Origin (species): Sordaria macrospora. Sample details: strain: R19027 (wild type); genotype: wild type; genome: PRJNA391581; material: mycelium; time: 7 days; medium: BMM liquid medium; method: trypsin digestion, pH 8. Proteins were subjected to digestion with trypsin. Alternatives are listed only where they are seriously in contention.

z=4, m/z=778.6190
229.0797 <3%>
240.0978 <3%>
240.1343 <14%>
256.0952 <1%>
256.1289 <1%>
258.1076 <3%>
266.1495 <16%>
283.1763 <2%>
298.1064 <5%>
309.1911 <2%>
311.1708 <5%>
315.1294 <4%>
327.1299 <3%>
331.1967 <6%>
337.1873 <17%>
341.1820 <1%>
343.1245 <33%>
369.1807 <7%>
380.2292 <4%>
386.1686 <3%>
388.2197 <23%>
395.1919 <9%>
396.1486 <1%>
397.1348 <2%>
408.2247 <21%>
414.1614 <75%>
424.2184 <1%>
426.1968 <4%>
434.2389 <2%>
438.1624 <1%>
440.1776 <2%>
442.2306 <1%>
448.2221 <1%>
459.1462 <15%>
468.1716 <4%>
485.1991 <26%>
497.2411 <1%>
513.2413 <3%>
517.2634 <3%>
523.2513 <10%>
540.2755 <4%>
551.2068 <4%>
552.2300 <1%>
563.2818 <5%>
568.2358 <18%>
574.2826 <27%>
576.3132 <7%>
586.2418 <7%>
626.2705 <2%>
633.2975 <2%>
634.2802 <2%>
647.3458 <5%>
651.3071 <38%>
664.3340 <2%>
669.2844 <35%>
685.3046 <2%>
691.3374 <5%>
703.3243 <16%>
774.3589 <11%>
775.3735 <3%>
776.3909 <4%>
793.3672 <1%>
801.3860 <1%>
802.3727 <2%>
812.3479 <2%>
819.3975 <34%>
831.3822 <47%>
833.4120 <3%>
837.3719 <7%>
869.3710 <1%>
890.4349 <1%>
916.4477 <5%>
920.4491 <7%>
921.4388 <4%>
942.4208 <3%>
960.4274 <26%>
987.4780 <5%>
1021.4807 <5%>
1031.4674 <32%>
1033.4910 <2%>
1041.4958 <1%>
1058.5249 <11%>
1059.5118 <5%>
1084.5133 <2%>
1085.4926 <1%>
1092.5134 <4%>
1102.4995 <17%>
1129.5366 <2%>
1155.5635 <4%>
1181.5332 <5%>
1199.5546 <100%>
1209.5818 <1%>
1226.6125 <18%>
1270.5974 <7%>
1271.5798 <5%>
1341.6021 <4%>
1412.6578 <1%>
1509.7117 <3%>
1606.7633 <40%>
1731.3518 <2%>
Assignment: [Acetyl]-ADNAATTPAPPAEQQPPAAAPAAEGAEGEGPSK
Confidence in the match: 99%
Mods: acetylation on the N-terminus; Chemical formula: C131H203N37O51; Calculated mass: 3110.4429 Da; Bonds covered: 20 of 32; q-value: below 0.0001; Protein match: Aspartate--tRNA ligase, cytoplasmic (SMACR_00193, A0A8S9A0Y6); Organism: Sordaria macrospora; Measured neutral mass: 3110.447 Da
Ions assigned:
331.1967  y3
388.2197  y4
517.2634  y5
574.2826  y6
703.3243  y7
774.3589  y8
831.3822  y9
960.4274  y10
1031.4674  y11
1102.4995  y12
1199.5546  y13
1270.5974  y14
1412.6578  y16
1509.7117  y17
1606.7633  y18
229.0797  b2
343.1245  b3
414.1614  b4
485.1991  b5
586.2418  b6
685.3046  y7-H2O
942.4208  y10-H2O
1181.5332  y13-H2O
987.4780  y21-H2O^2
1155.5635  y25-H2O^2
396.1486  b4-H2O
397.1348  b4-NH3
468.1716  b5-NH3
568.2358  b6-H2O
669.2844  b7-H2O
837.3719  b9-H2O
315.1294  a3
386.1686  a4
240.0978  internal EQ-H2O
240.1343  internal PAA
258.1076  internal EQ
266.1495  internal PAP
311.1708  internal PAAA
337.1873  internal APPA
395.1919  internal PPAE
408.2247  internal PPAAA
426.1968  internal PAEQ
434.2389  internal PAPPA
523.2513  internal PPAEQ
563.2818  internal PAPPAE
651.3071  internal PPAEQQ